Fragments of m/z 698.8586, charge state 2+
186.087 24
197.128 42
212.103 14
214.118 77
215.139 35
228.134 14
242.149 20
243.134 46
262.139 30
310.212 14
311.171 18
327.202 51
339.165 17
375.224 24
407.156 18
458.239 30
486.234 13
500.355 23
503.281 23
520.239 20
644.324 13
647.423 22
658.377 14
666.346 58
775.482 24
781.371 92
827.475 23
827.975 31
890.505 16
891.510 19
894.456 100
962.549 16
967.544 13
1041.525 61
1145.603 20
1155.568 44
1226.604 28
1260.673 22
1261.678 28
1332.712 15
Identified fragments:
262.139,y2+ +DK
375.224,y3+ +I
503.281,y5+ +GA
666.346,y6+ +Y
781.371,y7+ +D
894.456,y8+ +L
1041.525,y9+ +F
1155.568,y10+ +N
1226.604,y11+ +A
242.149,b3+ +GLA
339.165,b4-NH3+
486.234,b5-NH3+
186.087,int(AN)
407.156,int(DYGA)
Sequences that fit: {"GLANFLDYGAIDK": "99%"}
Mods: none
Explained intensity: 45%
Cleavages seen: 9 of 12
Protein: Elongation factor Tu (CTHT_0065730, G0SGB5)
Location: 82-94
Protein's organism: Chaetomium thermophilum
Residues whose order the peaks leave open: G1-L2, G9-A10, D12-K13

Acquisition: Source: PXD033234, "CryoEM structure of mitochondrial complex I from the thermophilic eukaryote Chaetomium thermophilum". Organism of origin: Thermochaetoides thermophila. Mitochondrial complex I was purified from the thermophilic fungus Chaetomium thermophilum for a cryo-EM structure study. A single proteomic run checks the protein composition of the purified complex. Peptides were generated by digestion with trypsin. Instrument: Orbitrap Fusion Lumos (fragmentation by HCD).